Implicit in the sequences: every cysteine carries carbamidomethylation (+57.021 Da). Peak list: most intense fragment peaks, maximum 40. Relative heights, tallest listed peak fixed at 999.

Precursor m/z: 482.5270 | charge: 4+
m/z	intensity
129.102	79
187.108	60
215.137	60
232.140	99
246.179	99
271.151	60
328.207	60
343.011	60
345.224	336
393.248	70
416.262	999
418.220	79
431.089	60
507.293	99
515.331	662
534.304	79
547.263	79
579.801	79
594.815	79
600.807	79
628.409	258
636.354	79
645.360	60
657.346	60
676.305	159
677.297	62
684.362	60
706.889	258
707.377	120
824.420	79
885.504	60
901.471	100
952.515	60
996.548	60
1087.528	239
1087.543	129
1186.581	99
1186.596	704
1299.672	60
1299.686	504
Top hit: SGKKEELEADVLLVAIGR - strong, 90%
PTMs: none
Chemical formula: C84H147N23O28
Theoretical neutral mass: 1926.0786 Da
Intensity explained: 64%
Backbone bonds with an ion: 8 of 17
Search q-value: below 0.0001
Order not fixed by the main ion series: S1-E8, A9-D10, G17-R18
Assignments:
m/z 232.140: y2
m/z 345.224: y3
m/z 416.262: y4
m/z 515.331: y5
m/z 628.409: y6
m/z 706.889: b13(2+)
m/z 901.471: b8
m/z 1087.528: b10
m/z 1186.596: b11
m/z 1299.686: b12

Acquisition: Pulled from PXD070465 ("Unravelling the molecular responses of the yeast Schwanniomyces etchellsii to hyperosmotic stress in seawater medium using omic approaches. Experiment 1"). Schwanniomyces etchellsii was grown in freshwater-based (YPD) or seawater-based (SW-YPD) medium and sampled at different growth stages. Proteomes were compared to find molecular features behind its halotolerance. Sample conditions: organism: Schwanniomyces etchellsii; strain: CECT 11406; material: yeast cells. The peptides result from digestion with trypsin. Analysis was carried out on TripleTOF 6600+.